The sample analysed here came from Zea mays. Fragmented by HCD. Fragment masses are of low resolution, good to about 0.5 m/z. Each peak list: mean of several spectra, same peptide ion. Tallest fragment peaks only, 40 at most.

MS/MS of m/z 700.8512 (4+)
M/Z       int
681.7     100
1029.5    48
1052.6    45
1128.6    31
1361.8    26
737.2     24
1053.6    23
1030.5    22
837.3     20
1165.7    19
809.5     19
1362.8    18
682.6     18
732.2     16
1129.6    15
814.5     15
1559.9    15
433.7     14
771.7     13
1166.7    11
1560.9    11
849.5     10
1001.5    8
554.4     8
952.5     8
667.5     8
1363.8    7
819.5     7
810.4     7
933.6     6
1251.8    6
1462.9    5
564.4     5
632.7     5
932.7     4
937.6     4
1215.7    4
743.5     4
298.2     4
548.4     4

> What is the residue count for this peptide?
24 residues in total.

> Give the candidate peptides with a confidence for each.
1) HEDAENIGYVIPTPVITHFIEDYK: 99%

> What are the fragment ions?
554.4	y_4
667.5	y_5
814.5	y_6
1052.6	y_8
1165.7	y_9
1361.8	y_11
681.7	y_11++
1462.9	y_12
732.2	y_12++
1559.9	y_13
837.3	y_14++
809.5	b_7
433.7	b_8++
1029.5	b_9
1128.6	b_10
933.6	y_7-H2O
771.7	y_13-H2O++
564.4	b_5-H2O
849.5	b_8-NH3
1001.5	a_9
810.4	b_7 M+1
1030.5	b_9 M+1
1053.6	y_8 M+1
1129.6	b_10 M+1
1166.7	y_9 M+1
1362.8	y_11 M+1
1560.9	y_13 M+1

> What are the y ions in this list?
y4, y5, y6, y8, y9, y11, y12, y13 and y14.

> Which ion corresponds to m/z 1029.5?
The ion b_9 accounts for m/z 1029.5: the first 9 residues (HEDAENIGY), charge 1+.

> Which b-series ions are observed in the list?
b7, b8, b9 and b10.